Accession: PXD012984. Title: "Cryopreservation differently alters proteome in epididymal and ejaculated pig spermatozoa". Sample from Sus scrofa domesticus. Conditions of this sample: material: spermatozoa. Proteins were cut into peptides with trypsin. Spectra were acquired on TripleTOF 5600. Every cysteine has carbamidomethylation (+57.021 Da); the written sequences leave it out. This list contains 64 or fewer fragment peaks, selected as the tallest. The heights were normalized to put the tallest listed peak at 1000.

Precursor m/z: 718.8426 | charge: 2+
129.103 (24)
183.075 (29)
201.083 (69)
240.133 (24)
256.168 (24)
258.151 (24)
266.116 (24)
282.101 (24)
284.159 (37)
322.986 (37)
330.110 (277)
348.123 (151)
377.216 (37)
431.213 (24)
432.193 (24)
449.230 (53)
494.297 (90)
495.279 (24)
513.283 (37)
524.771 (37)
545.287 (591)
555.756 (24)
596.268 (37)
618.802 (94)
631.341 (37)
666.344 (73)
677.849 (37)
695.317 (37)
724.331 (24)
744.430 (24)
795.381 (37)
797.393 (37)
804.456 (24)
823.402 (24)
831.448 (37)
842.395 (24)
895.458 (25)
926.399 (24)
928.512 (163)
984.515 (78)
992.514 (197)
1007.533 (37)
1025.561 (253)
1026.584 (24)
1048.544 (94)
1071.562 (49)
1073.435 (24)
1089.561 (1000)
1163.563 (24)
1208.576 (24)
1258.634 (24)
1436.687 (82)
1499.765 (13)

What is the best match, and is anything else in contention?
{"EAM[Oxidation]PPSIVM[Oxidation]SSQK": 0.99}

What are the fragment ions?
449.230 -> y4; 596.268 -> y5; 895.458 -> y8; 992.514 -> y9; 1089.561 -> y10; 545.287 -> y10++; 618.802 -> y11++; 201.083 -> b2; 348.123 -> b3; 129.103 -> y1-H2O; 631.341 -> y6-CH4SO; 744.430 -> y7-CH4SO; 928.512 -> y9-CH4SO; 1025.561 -> y10-CH4SO; 1071.562 -> y10-H2O; 513.283 -> y10-CH4SO++; 183.075 -> b2-H2O; 330.110 -> b3-H2O; 724.331 -> b7-H2O; 823.402 -> b8-H2O; 494.297 -> internal PPSIV

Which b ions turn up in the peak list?
b2 and b3.